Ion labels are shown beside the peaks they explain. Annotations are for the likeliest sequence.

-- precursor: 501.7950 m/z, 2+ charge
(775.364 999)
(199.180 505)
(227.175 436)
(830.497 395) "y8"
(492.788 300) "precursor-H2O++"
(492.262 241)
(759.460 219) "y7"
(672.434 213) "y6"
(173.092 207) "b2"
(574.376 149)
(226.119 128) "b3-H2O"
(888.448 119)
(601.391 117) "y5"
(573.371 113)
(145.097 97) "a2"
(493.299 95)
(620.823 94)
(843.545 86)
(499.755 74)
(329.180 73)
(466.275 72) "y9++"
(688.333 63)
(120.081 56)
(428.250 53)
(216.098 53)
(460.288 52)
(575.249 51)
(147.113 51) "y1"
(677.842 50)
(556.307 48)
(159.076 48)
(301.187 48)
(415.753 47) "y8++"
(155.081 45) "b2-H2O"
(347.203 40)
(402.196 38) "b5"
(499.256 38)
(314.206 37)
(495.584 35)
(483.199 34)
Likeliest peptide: ATASALDLLK (confidence 99%)
Measured neutral mass: 1001.575 Da
Order not shown by the fragments: L6-L9

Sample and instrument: Experimental condition: run type: standard. Fragmentation method: HCD. Origin: chemical peptide synthesis.